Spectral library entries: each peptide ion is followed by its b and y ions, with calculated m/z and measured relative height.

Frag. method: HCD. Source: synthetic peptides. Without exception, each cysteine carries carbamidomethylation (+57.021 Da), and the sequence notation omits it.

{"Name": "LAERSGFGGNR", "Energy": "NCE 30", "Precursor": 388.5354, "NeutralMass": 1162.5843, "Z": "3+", "data": [[175.119,5.0,"y1"],[185.128,2.0,"b2"],[346.183,2.0,"y3"],[403.205,10.0,"y4"],[425.718,9.0,"y8^2"],[490.239,35.0,"y9^2"],[525.757,100.0,"y10^2"],[550.273,2.0,"y5"],[607.295,4.0,"y6"],[614.326,3.0,"b6"],[694.327,7.0,"y7"]]}

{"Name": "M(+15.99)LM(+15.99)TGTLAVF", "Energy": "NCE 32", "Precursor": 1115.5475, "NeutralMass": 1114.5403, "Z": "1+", "data": [[261.127,66.0,"b2"],[408.162,100.0,"b3"],[509.210,24.0,"b4"],[566.231,13.0,"b5"],[667.279,37.0,"b6"],[780.363,19.0,"b7"],[851.400,24.0,"b8"],[950.469,9.0,"b9"]]}

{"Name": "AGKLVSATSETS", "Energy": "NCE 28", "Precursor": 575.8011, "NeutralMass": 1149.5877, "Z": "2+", "data": [[106.050,41.0,"y1"],[129.066,7.0,"b2"],[207.098,100.0,"y2"],[257.161,19.0,"b3"],[370.245,26.0,"b4"],[423.172,13.0,"y4"],[469.313,90.0,"b5"],[556.345,17.0,"b6"],[627.382,23.0,"b7"],[682.289,24.0,"y7"],[728.430,31.0,"b8"],[815.462,17.0,"b9"],[944.505,61.0,"b10"]]}

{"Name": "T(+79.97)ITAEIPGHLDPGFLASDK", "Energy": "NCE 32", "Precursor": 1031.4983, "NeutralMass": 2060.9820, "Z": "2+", "data": [[147.113,7.0,"y1"],[349.172,16.0,"y3"],[420.209,8.0,"y4"],[533.293,10.0,"y5"],[600.306,5.0,"y11^2"],[677.344,29.0,"y13^2"],[680.361,5.0,"y6"],[733.886,5.0,"y14^2"],[834.436,100.0,"y8"],[884.449,6.0,"y17^2"],[949.463,14.0,"y9"],[1062.547,10.0,"y10"],[1199.605,6.0,"y11"],[1256.627,8.0,"y12"],[1353.680,96.0,"y13"],[1466.764,7.0,"y14"]]}

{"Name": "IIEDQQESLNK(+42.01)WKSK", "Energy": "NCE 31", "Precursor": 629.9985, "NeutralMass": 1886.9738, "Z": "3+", "data": [[147.113,5.0,"y1"],[227.175,21.0,"b2"],[234.145,15.0,"y2"],[362.240,13.0,"y3"],[471.245,2.0,"b4"],[516.795,3.0,"y8^2"],[548.319,14.0,"y4"],[581.317,2.0,"y9^2"],[645.346,6.0,"y10^2"],[709.375,13.0,"y11^2"],[718.425,9.0,"y5"],[727.362,2.0,"b6"],[766.889,29.0,"y12^2"],[831.410,100.0,"y13^2"],[832.468,20.0,"y6"],[887.952,41.0,"y14^2"],[945.552,8.0,"y7"],[1032.584,26.0,"y8"],[1161.626,17.0,"y9"],[1289.685,8.0,"y10"]]}

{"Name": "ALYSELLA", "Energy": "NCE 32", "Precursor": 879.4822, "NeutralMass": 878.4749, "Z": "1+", "data": [[185.128,67.5,"b2"],[203.139,20.5,"y2"],[316.223,6.0,"y3"],[348.192,74.7,"b3"],[435.224,31.3,"b4"],[564.266,100.0,"b5"],[677.350,56.6,"b6"],[790.435,4.8,"b7"]]}

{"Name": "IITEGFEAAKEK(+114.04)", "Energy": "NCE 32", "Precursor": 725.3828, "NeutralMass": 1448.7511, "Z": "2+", "data": [[227.175,59.0,"b2"],[261.156,17.0,"y1"],[328.223,17.0,"b3"],[390.198,12.0,"y2"],[457.266,4.0,"b4"],[468.743,2.0,"y7^2"],[514.287,5.0,"b5"],[518.293,50.0,"y3"],[589.330,46.0,"y4"],[612.299,8.0,"y10^2"],[660.367,59.0,"y5"],[668.841,2.0,"y11^2"],[789.410,46.0,"y6"],[790.398,11.0,"b7"],[932.472,3.0,"b9"],[936.479,30.0,"y7"],[993.500,91.0,"y8"],[1122.543,36.0,"y9"],[1189.610,6.0,"b11"],[1223.590,100.0,"y10"],[1336.674,6.0,"y11"]]}